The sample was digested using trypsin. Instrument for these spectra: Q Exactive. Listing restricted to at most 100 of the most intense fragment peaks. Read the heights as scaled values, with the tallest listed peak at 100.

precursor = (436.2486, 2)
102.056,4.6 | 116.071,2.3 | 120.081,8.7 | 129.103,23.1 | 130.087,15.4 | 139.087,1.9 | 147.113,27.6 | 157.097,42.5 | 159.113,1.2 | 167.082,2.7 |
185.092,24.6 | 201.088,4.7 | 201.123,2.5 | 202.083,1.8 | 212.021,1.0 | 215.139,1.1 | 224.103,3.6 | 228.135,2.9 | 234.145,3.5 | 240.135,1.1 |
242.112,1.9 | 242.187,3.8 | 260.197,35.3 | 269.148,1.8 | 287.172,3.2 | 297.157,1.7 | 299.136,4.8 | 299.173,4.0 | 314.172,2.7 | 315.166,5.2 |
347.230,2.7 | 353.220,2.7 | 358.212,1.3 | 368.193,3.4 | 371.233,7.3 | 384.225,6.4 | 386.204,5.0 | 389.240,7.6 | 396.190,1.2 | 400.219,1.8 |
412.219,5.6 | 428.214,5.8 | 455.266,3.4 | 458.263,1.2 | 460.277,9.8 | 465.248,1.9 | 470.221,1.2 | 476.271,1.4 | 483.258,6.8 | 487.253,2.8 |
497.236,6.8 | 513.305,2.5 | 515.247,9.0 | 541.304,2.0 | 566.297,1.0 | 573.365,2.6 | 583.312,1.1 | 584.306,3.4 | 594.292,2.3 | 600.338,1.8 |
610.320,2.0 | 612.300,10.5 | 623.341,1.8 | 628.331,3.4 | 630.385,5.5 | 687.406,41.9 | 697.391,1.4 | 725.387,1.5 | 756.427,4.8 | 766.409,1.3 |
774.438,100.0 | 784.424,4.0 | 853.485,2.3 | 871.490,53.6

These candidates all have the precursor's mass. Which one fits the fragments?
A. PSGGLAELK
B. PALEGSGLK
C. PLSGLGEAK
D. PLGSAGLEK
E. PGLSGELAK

Candidate A, PSGGLAELK. Compare the matched b and y ions: 15 for A, 5 for B, 3 for C, 5 for D and 5 for E.

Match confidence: almost certain, 99%
Assigned peaks: immonium E (102.06) | y1-H2O (129.10) | y1-NH3 (130.09) | y1 (147.11) | a2 (157.10) | b2-H2O (167.08) | b2 (185.09) | AE internal (201.09) | SGG internal (202.08) | b3-H2O (224.10) | GGL internal (228.14) | b3 (242.11) | y2-H2O (242.19) | y2 (260.20) | b4 (299.14) | GGLA internal (299.17) | LAE internal (314.17) | SGGL internal (315.17) | y3-H2O (371.23) | a5 (384.23) | y3 (389.24) | b5 (412.22) | a6 (455.27) | y4 (460.28) | b6-H2O (465.25) | b6 (483.26) | y5 (573.37) | a7 (584.31) | b7-H2O (594.29) | b7 (612.30) | y6 (630.39) | y7 (687.41) | a8 (697.39) | b8 (725.39) | y8-H2O (756.43) | y8 (774.44) | precursor (871.49)